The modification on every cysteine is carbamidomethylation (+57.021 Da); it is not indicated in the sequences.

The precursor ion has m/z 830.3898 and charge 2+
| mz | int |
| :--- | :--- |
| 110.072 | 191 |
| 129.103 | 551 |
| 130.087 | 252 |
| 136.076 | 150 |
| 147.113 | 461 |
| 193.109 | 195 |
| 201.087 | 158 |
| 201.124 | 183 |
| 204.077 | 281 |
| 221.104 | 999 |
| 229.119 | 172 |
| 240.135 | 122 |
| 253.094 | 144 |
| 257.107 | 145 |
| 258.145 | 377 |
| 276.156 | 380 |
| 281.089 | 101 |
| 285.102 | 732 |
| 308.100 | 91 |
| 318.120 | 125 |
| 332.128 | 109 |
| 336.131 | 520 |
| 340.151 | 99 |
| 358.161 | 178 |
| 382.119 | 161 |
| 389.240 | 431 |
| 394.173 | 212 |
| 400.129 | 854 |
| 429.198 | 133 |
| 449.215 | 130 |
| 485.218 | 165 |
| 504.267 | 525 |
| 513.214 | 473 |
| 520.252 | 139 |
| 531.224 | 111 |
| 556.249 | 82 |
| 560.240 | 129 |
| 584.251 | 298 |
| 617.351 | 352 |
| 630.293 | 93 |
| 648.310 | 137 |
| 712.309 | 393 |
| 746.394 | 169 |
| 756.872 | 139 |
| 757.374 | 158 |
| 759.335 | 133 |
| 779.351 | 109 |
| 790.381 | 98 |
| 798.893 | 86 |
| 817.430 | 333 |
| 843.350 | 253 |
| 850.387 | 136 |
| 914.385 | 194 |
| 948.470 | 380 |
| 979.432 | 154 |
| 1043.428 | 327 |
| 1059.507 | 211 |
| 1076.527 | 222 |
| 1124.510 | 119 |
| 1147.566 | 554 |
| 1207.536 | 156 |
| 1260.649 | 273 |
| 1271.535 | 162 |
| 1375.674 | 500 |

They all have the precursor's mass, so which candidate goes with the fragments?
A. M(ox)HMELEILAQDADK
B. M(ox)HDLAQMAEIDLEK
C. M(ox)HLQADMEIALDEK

B; M(ox)HDLAQMAEIDLEK. Count the b and y ions that match: 4 for A, 22 for B and 10 for C.

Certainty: 0.99
Assignments: b2-CH4SO 221.10; b3 400.13; b2 285.10; y10 1147.57; y1-H2O 129.10; y4 504.27; b3-CH4SO 336.13; y12 1375.67; b4 513.21; y1 147.11; y3 389.24; b6 712.31; y8 948.47; y2 276.16; y2-H2O 258.15; y5 617.35; y7 817.43; b9 1043.43; b5 584.25; y11 1260.65; b7 843.35; y1-NH3 130.09; y9 1076.53; y9-NH3 1059.51; b8 914.39; imm(H) 110.07; internal DL-CO 201.12; internal EID 358.16; internal DL 229.12; y6 746.39; a4 485.22; b11 1271.54; b3-H2O 382.12; internal AE 201.09; y13++ isotope 757.37; b11-CH4SO 1207.54; b9-CH4SO 979.43; a2 257.11; internal HD 253.09; b5-CH4SO 520.25; y13++ 756.87; b6-CH4SO 648.31; b8-CH4SO 850.39; internal AEID 429.20; b4-CH4SO 449.22; internal MAE 332.13; b7-CH4SO 779.35; internal EID-H2O 340.15; a5 556.25